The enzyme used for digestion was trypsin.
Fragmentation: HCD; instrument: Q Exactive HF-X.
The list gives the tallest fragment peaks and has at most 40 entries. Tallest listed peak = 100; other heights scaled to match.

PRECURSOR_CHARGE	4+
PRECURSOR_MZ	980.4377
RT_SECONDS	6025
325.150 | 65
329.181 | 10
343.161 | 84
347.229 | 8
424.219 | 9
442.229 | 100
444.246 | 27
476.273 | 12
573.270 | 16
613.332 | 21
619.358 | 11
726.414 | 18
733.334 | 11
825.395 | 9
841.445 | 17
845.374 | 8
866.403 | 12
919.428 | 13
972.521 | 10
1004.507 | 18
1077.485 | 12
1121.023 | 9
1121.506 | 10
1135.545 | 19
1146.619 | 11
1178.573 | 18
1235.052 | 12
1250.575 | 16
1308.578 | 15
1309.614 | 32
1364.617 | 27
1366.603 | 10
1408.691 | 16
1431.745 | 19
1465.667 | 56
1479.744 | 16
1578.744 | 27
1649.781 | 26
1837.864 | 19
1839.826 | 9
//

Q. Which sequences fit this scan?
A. (ac)-ATQVMGQSSGGGSLFNNSANMGMALTNDMYDLHELSK
Match confidence: near certain

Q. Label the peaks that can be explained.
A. 442.23 -> b4, 343.16 -> b3, 325.15 -> b3-H2O, 1465.67 -> y12, 1364.62 -> y11, 1578.74 -> y13, 1649.78 -> y14, 613.33 -> y5, 1135.55 -> y9, 1837.86 -> y16, 726.41 -> y6, 1004.51 -> y8, 841.45 -> y7, 573.27 -> b5, 1250.58 -> y10, 1308.58 -> y23²⁺, 919.43 -> y16²⁺, 1235.05 -> y22²⁺, 1077.49 -> y19²⁺, 476.27 -> y4, 733.33 -> y12²⁺, 329.18 -> internal TQV, 825.40 -> y14²⁺, 424.22 -> b4-H2O, 845.37 -> b8, 347.23 -> y3

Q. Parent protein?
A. RE1-silencing transcription factor (Rest, Q8VIG1), residues 2 to 38.

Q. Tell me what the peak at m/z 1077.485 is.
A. Ion y19²⁺ is the peak at m/z 1077.485: the last 19 residues (ANMGMALTNDMYDLHELSK), charge 2+.

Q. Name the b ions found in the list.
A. b3, b4, b5 and b8.